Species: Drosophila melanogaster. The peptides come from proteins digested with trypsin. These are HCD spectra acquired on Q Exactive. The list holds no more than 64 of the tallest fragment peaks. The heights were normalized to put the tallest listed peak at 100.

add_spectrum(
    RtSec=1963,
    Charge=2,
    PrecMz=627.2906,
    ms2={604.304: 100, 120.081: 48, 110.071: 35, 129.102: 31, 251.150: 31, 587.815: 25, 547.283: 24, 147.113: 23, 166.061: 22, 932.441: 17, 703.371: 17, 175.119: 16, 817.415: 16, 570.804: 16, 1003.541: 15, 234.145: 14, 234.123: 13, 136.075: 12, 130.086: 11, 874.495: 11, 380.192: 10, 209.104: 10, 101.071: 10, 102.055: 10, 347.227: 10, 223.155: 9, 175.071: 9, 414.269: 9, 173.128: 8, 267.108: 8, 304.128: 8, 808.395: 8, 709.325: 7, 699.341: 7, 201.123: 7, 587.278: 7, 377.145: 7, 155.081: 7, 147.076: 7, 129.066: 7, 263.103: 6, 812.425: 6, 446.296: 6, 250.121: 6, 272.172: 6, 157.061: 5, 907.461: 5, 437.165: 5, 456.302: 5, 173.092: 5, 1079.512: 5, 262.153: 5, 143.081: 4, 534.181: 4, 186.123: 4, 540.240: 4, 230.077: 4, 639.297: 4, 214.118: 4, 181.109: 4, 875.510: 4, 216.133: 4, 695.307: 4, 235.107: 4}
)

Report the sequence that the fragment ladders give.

The precursor is at m/z 627.2906, its charge is 2+, and its neutral mass is 1252.567 Da.

From a start of water plus a proton (19.018), the y ions read from the C-terminal end:
y1 175.119: +156.101 = R
y2 262.153: +87.034 = S
y? 547.283: +285.130 = perhaps E + R, or V + W (order unknown)
y? 604.304: +57.021 = G
y? 703.371: +99.067 = V
y? 817.415: +114.044 = N
y? 932.441: +115.026 = D
y? 1079.512: +147.071 = F
How far from the last y ion to MH+? 174.06 = perhaps A + C, or S + S (order unknown)

b ladder from the N-terminus, baseline proton = 1.007:
b2 175.071: +174.064 = perhaps A + C, or S + S (order unknown)
b4 437.165: +262.094 = perhaps D + F, or M + M (order unknown)

That gives (174.064 Da)FDNVG(285.130 Da)SR; these steps do not settle the rest.

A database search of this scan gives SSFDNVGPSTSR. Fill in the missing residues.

174.064 Da is SS, whose residues add up to 174.064.
285.130 Da is PST, whose residues add up to 285.132.
Peptide mass: 1252.568 Da (calculated).

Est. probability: 0.99
Assignments: y6 604.30, imm(F) 120.08, y5 547.28, y9 932.44, y7 703.37, y1 175.12, y8 817.42, b2 175.07, b3-H2O 304.13, y6-NH3 587.28, internal FDN 377.15, a2 147.08, b2-H2O 157.06, b4 437.17, y10 1079.51, y2 262.15, b5-NH3 534.18